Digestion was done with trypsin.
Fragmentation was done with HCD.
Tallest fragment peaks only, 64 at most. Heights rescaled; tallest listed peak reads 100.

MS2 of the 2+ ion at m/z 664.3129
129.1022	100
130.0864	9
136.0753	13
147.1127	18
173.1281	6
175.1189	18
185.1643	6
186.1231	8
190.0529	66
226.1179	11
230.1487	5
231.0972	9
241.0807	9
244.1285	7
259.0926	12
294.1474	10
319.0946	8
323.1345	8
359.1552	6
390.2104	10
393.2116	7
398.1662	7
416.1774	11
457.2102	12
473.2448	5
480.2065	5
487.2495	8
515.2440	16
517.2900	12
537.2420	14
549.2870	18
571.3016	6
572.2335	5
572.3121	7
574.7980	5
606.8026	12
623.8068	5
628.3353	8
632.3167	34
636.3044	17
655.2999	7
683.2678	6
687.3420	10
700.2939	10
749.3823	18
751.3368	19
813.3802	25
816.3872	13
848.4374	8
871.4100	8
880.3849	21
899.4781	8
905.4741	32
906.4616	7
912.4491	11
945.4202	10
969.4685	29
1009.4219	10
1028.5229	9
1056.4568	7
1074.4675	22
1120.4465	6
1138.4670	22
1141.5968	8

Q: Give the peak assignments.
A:
mz,ion
147.1127,y1+ +K
294.1474,y2+ +M[+15.9949]
457.2102,y3+ +Y
572.2335,y4+ +D
700.2939,y5+ +Q
813.3802,y6+ +I
912.4491,y7+ +V
969.4685,y8+ +G
549.2870,y9++ +K
606.8026,y10++ +D
359.1552,b3+ +DDK
416.1774,b4+ +G
515.2440,b5+ +V
628.3353,b6+ +I
871.4100,b8+ +QD
129.1022,y1-H2O+
130.0864,y1-NH3+
230.1487,y2-CH4SO+
393.2116,y3-CH4SO+
683.2678,y5-NH3+
749.3823,y6-CH4SO+
905.4741,y8-CH4SO+
517.2900,y9-CH4SO++
574.7980,y10-CH4SO++
398.1662,b4-H2O+
487.2495,a5+
632.3167,p-CH4SO++
655.2999,p-H2O++
136.0753,Y immonium

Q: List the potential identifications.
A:
  DDKGVIQDYM[+15.9949]K: 0.99

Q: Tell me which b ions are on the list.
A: b3, b4, b5, b6 and b8.

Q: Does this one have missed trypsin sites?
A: The number of missed sites is 1: after K3.